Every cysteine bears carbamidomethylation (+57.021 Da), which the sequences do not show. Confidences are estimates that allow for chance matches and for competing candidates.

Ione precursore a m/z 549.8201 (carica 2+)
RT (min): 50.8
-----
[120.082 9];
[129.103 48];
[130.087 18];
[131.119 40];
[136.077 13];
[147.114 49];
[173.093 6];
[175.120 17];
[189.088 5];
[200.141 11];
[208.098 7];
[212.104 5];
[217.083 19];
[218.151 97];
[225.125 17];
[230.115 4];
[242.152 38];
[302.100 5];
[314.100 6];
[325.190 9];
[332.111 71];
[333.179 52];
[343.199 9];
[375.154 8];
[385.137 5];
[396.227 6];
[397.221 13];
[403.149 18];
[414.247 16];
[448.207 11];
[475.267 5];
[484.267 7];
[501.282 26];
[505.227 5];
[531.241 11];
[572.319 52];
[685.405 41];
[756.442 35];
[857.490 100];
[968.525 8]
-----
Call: LQTALASPAAR [99%]
Formula: C47H83N15O15
Calculated monoisotopic mass: 1097.6193 Da
Mass error: +5.8 ppm
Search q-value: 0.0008
Protein: Ecdysteroid 22-phosphate (eck, Q0PCR8)
Species: Bombyx mori
Peak labels:
- 173.093: int(TA)
- 175.120: y1
- 212.104: int(QT-H2O)
- 225.125: b2-NH3
- 230.115: int(QT)
- 242.152: b2
- 325.190: b3-H2O
- 343.199: b3
- 396.227: b4-H2O
- 397.221: y4-NH3
- 414.247: y4
- 501.282: y5
- 572.319: y6
- 685.405: y7
- 756.442: y8
- 857.490: y9
- 968.525: y10-NH3

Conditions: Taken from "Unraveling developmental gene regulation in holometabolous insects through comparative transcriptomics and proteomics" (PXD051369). Species of origin: Bombyx mori. Experimental condition: material: whole animal; time: egg, freshly laid (white); stage: egg. The proteins underwent trypsin digestion. Which instrument and fragmentation? Orbitrap Exploris 480 and HCD.